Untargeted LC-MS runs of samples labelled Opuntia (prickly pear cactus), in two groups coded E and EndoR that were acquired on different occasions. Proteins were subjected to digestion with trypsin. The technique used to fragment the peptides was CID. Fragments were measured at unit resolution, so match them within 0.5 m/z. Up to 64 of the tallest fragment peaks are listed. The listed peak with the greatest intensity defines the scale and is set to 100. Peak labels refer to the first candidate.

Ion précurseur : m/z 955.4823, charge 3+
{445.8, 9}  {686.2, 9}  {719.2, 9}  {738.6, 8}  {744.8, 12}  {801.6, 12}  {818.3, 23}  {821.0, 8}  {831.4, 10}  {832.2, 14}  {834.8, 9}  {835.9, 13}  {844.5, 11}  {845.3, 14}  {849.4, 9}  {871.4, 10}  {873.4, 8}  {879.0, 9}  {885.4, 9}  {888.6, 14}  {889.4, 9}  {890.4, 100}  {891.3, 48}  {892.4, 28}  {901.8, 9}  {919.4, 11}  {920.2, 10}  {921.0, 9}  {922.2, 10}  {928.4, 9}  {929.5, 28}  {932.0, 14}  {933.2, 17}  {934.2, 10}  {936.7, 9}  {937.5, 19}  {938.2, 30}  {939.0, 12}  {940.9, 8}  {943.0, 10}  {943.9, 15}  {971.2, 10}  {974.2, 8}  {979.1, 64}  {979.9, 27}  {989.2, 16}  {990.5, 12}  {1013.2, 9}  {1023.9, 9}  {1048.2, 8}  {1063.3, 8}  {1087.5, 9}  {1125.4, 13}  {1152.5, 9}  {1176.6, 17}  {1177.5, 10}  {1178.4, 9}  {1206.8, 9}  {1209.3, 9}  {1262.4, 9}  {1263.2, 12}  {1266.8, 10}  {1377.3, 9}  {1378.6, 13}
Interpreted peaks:
890.4	y8
445.8	y8²⁺
801.6	y15²⁺
1023.9	y19²⁺
719.2	b6
818.3	b7 +V
1063.3	b9 +NM
1377.3	b12 +ISN
938.2	b17²⁺
979.1	b18-H2O²⁺
844.5	b15²⁺ or y16²⁺
891.3	y8+i
Rank 1: YC(cam)PNALVNMISNPVNSTVPIASEVFK, 90%
Mods: carbamidomethylation on C2; Theoretical neutral mass: 2863.4248 Da; Error: +0.1 ppm; Bond coverage: 7 of 25; Stretches of unproven order: Y1-L6, N8-M9, I10-S11, P13-T17, P19-K26